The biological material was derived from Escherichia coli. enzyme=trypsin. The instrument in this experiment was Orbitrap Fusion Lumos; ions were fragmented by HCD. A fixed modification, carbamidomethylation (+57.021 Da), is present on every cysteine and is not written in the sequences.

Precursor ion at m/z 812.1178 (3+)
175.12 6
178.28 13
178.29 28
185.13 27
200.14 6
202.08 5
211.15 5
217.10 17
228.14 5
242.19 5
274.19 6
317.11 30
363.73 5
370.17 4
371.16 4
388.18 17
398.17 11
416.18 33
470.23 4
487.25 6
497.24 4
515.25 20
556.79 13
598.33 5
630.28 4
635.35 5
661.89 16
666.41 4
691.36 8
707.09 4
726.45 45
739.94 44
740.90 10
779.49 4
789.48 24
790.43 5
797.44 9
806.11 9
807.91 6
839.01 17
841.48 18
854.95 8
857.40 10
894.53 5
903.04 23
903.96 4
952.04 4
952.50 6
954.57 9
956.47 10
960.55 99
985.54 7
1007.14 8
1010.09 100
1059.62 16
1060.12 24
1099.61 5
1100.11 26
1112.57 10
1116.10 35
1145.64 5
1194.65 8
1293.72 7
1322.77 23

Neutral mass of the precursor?
Computed: 2433.332 Da. Method: (m/z − 1.00728) × 3.

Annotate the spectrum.
y_1+ at 175.12, y_2+ at 274.19, y_6+ at 726.45, y_6++ at 363.73, y_7+ at 841.48, y_8+ at 954.57, y_12+ at 1322.77, y_12++ at 661.89, y_13++ at 739.94, y_14++ at 789.48, y_15++ at 839.01, y_16++ at 903.04, y_17++ at 960.55, y_18++ at 1010.09, y_19++ at 1059.62, y_21++ at 1145.64, b_3+ at 202.08, b_4+ at 317.11, b_5+ at 416.18, b_6+ at 515.25, b_7+ at 630.28, b_9+ at 857.40, b_10+ at 956.47, b_11+ at 1112.57, b_11++ at 556.79, b_15++ at 740.90, b_16++ at 797.44, b_17++ at 854.95, y_16-NH3++ at 894.53, y_17-NH3++ at 952.04, b_5-H2O+ at 398.17, b_6-H2O+ at 497.24, a_5+ at 388.18, a_6+ at 487.25, precursor-H2O+++ at 806.11, QV-CO internal at 200.14, PI internal at 211.15, QV internal at 228.14, y_19++ M+1 at 1060.12

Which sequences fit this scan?
SGGDVVDQVVRPTGLLDPIIEVR
Posterior probability: 0.99
Alternatives: none in contention

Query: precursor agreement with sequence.
Since the calculated m/z is 812.1149, the error works out to +3.6 ppm.

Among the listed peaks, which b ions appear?
b3, b4, b5, b6, b7, b9, b10, b11, b15, b16 and b17.